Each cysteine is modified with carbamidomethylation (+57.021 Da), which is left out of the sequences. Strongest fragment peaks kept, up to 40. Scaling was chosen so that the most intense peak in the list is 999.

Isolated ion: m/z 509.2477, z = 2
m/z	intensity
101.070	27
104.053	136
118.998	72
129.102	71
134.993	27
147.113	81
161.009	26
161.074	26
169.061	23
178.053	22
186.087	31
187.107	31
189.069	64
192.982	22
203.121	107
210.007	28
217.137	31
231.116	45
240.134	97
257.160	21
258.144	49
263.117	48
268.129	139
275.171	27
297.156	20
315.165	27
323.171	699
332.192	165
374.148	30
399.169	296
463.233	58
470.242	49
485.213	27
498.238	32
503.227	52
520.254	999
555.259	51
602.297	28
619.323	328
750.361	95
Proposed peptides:
1. (-17.03)-QGVMVGMGQK 99%
PTMs: cyclisation to pyroglutamate on the N-terminus | Cleavages seen: 8 of 9 | Neutral mass: 1016.481 Da
Fragment annotation: imm. Q 101.070 | imm. M 104.053 | y1-H2O 129.102 | y1 147.113 | internal-GM-CO 161.074 | b2 169.061 | internal-GQ 186.087 | internal-GM 189.069 | internal-VM-CO 203.121 | internal-VM 231.116 | a3 240.134 | y2-H2O 257.160 | y2-NH3 258.144 | b3 268.129 | y2 275.171 | y3-NH3 315.165 | y3 332.192 | internal-GMGQ 374.148 | b4 399.169 | y4 463.233 | a5 470.242 | b5 498.238 | y5-NH3 503.227 | y5 520.254 | b6 555.259 | y6-NH3 602.297 | y6 619.323 | y7 750.361

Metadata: Derived from Homo sapiens. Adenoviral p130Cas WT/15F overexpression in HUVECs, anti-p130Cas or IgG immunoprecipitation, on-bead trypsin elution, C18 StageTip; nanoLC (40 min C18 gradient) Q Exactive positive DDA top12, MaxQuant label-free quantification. How were the ions fragmented? By HCD.